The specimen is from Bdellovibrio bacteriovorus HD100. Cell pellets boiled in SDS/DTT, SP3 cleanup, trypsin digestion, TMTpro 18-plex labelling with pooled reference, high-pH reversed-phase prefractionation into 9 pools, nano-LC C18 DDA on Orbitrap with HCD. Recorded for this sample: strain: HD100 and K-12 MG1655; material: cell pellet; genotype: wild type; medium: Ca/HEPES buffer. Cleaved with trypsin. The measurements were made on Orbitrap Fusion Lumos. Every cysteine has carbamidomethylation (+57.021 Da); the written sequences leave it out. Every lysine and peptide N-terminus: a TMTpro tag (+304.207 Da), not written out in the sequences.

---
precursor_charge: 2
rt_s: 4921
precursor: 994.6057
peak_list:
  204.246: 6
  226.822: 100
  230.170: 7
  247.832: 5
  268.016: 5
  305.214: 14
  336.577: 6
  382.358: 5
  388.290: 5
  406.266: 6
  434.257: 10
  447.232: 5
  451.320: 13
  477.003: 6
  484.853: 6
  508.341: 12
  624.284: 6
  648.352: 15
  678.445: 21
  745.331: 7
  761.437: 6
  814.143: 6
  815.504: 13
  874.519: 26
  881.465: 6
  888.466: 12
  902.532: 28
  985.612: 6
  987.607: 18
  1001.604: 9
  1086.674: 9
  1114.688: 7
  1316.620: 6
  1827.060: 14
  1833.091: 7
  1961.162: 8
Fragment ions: y1 +K at 451.320; y2 +G at 508.341; y4 +GL at 678.445; y5 +H at 815.504; y6 +S at 902.532; y7 +V at 1001.604; y8 +L at 1114.688; b1 +E at 434.257; b3 +VD at 648.352; b4 +L at 761.437; b5 +L at 874.519; b6 +L at 987.607; b7 +V at 1086.674; a1 at 406.266; tag ion at 305.214
Peptide call: EVDLLLVSHGLGK
Probability correct: 0.99
Mods: only the fixed ones
Elemental formula: C78[13C]14H156N18[15N]4O25
Theoretical neutral mass: 1987.1963 Da
Bond coverage: 10 of 12
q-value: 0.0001
Protein match: Pyruvate kinase (pykA, Q6MLB5)